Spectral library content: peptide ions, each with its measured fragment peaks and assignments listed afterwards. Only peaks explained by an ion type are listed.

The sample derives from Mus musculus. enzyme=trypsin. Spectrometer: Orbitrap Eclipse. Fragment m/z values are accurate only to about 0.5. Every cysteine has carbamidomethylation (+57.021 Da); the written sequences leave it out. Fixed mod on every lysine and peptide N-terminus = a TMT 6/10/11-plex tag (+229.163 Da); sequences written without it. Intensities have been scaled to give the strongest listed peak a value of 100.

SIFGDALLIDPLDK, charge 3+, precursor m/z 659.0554
351.20 21 y4^2
376.13 72 y1
376.98 11 y1 isotope
430.30 29 b2
491.29 49 y2
492.40 22 y2 isotope
559.35 11 b3-H2O
604.37 13 y3
701.46 89 y4
702.64 20 y4 isotope
749.41 73 b5
750.53 18 b5 isotope
816.43 18 y5
817.44 7 y5 isotope
820.46 100 b6
821.56 42 b6 isotope
933.53 83 b7
934.52 31 b7 isotope
1046.65 33 b8
1047.55 20 b8 isotope
1274.78 9 b10
1275.82 7 b10 isotope
Confidence: firm